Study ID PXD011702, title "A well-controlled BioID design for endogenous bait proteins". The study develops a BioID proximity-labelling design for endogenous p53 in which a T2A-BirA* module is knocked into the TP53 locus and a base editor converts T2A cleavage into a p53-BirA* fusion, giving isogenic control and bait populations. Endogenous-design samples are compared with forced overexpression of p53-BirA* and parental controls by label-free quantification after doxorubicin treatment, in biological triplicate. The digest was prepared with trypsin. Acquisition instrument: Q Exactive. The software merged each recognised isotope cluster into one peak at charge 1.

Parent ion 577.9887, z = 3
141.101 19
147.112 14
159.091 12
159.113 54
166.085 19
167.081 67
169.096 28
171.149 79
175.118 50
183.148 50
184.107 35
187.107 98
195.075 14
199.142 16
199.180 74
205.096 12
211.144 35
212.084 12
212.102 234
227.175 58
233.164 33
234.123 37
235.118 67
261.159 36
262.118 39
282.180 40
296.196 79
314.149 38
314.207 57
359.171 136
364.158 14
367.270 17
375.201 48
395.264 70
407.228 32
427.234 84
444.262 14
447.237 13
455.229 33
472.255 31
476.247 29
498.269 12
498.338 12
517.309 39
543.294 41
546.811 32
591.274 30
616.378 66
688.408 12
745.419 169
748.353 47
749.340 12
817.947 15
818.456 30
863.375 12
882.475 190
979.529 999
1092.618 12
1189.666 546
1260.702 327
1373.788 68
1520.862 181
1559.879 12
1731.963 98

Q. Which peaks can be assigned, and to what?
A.
- y1, 175.118
- y4, 517.309
- y5, 616.378
- y6, 745.419
- y7, 882.475
- y8, 979.529
- y9, 1092.618
- y9^2+, 546.811
- y10, 1189.666
- y11, 1260.702
- y12, 1373.788
- y13, 1520.862
- y14^2+, 817.947
- b2, 212.102
- b3, 359.171
- b4, 472.255
- b5, 543.294
- b2-NH3, 195.075
- b4-NH3, 455.229
- a2, 184.107
- a4, 444.262
- precursor, 1731.963
- int AP-CO, 141.101
- int AP, 169.096
- int PL-CO, 183.148
- int PL, 211.144
- int FL-CO, 233.164
- int NF-CO, 234.123
- int PH, 235.118
- int FL, 261.159
- int NF, 262.118
- int LAP, 282.180
- int PHE, 364.158
- int NFL, 375.201
- int LAPL, 395.264
- y14^2+ isotope, 818.456

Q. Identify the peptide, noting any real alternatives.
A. PNFLAPLPHEVTQLR (near certain, 99%)

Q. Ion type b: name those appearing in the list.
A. b2, b3, b4 and b5.

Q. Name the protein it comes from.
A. SH3 and PX domain-containing protein 2B (SH3PXD2B, A1X283), residues 434 to 448.